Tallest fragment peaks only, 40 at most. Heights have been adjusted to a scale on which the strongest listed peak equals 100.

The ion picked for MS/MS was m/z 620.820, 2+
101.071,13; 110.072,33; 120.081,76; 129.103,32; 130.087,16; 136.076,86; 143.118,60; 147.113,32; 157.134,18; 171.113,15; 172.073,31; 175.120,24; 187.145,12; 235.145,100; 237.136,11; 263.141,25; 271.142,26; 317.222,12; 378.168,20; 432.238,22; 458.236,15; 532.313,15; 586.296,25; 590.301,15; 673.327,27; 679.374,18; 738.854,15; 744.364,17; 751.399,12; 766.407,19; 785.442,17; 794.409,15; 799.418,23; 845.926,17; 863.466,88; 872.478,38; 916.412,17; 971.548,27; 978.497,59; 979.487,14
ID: YVDPSFGTGAVK
Estimated confidence: 99%
Molecular formula: C57H85N13O18
Matched intensity: 60%
Bond coverage: 7 of 11
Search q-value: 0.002
Measured neutral mass: 1239.625 Da
Residues whose order the peaks leave open: Y1-V2, G7-G9, A10-V11
Identified fragments:
a_2 235.145
y_9 863.466
Imm-Y 136.076
Imm-F 120.081
int(AV-CO) 143.118
y_10 978.497
y_1 147.113
y_1-H2O 129.103
b_2 263.141
y_9++ 432.238
b_3 378.168
y_8 766.407
y_7 679.374
y_1-NH3 130.087
int(AV) 171.113
y_6 532.313
y_3 317.222

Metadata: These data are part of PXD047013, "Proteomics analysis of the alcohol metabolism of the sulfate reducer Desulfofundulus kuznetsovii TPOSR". The sample material stems from Desulfofundulus sp. TPOSR. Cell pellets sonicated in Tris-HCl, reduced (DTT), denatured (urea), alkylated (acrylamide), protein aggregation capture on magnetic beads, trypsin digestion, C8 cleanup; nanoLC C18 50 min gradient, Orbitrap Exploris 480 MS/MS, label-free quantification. Sample conditions: strain: TPOSR (DSM 110707); genome: GCF_011393055.1; material: cells; treatment: lactate (20 mM) as electron donor; time: mid-exponential phase. Protein cleavage by trypsin. Instrument = Orbitrap Exploris 480; fragmentation = HCD.